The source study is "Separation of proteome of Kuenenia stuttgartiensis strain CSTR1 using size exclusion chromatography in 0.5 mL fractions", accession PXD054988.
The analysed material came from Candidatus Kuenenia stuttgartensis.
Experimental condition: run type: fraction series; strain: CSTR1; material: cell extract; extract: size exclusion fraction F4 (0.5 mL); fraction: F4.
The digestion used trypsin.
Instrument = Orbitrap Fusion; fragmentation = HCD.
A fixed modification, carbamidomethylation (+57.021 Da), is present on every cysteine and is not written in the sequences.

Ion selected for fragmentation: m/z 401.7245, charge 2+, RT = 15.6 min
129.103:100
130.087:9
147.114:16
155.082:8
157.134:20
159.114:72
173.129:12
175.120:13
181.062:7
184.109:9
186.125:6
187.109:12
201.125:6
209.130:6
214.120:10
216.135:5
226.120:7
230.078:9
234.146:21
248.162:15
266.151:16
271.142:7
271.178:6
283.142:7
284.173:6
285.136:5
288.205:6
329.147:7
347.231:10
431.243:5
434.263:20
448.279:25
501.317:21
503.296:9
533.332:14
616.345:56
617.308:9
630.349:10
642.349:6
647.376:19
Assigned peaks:
m/z 159.114: a2
m/z 175.120: y1
m/z 187.109: b2
m/z 271.178: y2-NH3
m/z 288.205: y2
m/z 329.147: internal VDN
m/z 501.317: y4
m/z 616.345: y5
Assignment: SVDNVIR, strong, 95%
PTMs: none | Theoretical neutral mass: 801.4345 Da | Mass error: -0.0 ppm | Explained intensity: 31% | Backbone bonds with an ion: 4 of 6 | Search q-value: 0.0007 | Observed mass: 801.434 Da